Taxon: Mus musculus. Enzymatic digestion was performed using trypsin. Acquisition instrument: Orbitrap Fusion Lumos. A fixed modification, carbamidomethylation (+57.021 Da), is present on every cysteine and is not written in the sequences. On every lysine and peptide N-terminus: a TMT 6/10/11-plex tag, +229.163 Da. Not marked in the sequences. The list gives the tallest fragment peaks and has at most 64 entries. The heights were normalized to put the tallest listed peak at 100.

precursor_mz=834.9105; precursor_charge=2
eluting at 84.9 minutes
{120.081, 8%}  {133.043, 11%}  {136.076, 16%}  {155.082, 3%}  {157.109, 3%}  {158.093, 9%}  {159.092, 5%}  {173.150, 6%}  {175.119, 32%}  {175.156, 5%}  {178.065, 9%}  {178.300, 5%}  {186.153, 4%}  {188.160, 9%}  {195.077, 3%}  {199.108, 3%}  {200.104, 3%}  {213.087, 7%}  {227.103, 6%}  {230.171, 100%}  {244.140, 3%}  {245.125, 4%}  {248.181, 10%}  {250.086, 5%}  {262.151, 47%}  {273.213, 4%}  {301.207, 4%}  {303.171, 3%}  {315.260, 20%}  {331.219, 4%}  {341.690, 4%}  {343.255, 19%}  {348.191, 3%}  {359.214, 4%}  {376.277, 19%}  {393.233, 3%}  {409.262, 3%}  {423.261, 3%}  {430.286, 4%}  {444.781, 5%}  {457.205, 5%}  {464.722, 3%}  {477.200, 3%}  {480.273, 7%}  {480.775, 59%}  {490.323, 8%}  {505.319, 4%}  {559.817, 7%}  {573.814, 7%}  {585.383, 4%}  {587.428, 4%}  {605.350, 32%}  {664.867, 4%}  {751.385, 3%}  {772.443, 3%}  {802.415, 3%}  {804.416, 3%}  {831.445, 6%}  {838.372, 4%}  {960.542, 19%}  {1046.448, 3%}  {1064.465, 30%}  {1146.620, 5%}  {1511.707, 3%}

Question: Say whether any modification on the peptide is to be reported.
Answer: Nope.

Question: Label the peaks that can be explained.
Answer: [(175.12, "y1"), (262.15, "y2"), (838.37, "y7"), (1064.47, "y9"), (343.26, "b1"), (490.32, "b2"), (605.35, "b3"), (831.45, "b5"), (157.11, "y1-H2O"), (158.09, "y1-NH3"), (244.14, "y2-H2O"), (245.13, "y2-NH3"), (457.21, "y4-NH3"), (1046.45, "y9-H2O"), (315.26, "a1"), (477.20, "int PEYS"), (120.08, "imm. F"), (136.08, "imm. Y"), (230.17, "cleaved tag")]

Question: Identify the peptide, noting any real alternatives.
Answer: LFDPEYSNPDSR [99%]

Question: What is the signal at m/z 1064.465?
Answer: The identity of the m/z 1064.465 peak is y9: the last 9 residues (PEYSNPDSR), charge 1+.

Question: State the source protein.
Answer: SANT and BTB domain regulator of class switch recombination (Sanbr, Q68FF0), residues 307 to 318.

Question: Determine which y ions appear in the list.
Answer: y1, y2, y7 and y9.